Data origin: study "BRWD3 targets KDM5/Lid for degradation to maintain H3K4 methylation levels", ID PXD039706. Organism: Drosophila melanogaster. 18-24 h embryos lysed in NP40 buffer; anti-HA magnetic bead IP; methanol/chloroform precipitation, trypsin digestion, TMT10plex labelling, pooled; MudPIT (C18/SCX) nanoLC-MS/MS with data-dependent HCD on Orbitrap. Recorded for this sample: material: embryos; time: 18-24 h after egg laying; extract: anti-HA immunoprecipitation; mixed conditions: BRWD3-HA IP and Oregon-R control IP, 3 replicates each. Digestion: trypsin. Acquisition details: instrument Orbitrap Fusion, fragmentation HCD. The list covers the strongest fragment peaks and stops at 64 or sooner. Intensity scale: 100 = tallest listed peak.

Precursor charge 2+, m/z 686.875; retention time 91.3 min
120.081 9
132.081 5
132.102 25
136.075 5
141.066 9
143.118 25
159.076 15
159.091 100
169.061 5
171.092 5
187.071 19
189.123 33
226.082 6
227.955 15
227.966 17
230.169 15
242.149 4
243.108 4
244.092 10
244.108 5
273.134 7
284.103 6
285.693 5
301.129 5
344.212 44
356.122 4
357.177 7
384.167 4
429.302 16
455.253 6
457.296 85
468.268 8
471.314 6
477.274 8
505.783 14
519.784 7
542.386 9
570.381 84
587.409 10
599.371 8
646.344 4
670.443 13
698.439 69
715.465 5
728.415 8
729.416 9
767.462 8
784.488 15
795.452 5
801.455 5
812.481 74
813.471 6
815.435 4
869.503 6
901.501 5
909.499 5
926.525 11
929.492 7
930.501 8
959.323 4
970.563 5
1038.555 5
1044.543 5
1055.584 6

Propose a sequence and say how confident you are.
[TMT6plex]-NLLQNWGEGL
Probability correct: 0.99

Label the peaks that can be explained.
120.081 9 ?
132.081 5 ?
132.102 25 y1
136.075 5 ?
141.066 9 ?
143.118 25 ?
159.076 15 GE-CO internal
159.091 100 Imm-W
169.061 5 GE-H2O internal
171.092 5 ?
187.071 19 GE internal
189.123 33 y2
226.082 6 GEG-H2O internal
227.955 15 ?
227.966 17 ?
230.169 15 intact tag
242.149 4 LQ internal
243.108 4 QN internal
244.092 10 GEG internal
244.108 5 WG internal
273.134 7 NW-CO internal
284.103 6 ?
285.693 5 ?
301.129 5 NW internal
344.212 44 b1
356.122 4 ?
357.177 7 y4-H2O
384.167 4 ?
429.302 16 a2
455.253 6 ?
457.296 85 b2
468.268 8 ?
471.314 6 ?
477.274 8 ?
505.783 14 ?
519.784 7 ?
542.386 9 a3
570.381 84 b3
587.409 10 ?
599.371 8 ?
646.344 4 ?
670.443 13 a4
698.439 69 b4
715.465 5 ?
728.415 8 ?
729.416 9 ?
767.462 8 ?
784.488 15 a5
795.452 5 b5-NH3
801.455 5 ?
812.481 74 b5
813.471 6 ?
815.435 4 ?
869.503 6 ?
901.501 5 ?
909.499 5 ?
926.525 11 ?
929.492 7 ?
930.501 8 ?
959.323 4 ?
970.563 5 ?
1038.555 5 b7-NH3
1044.543 5 ?
1055.584 6 b7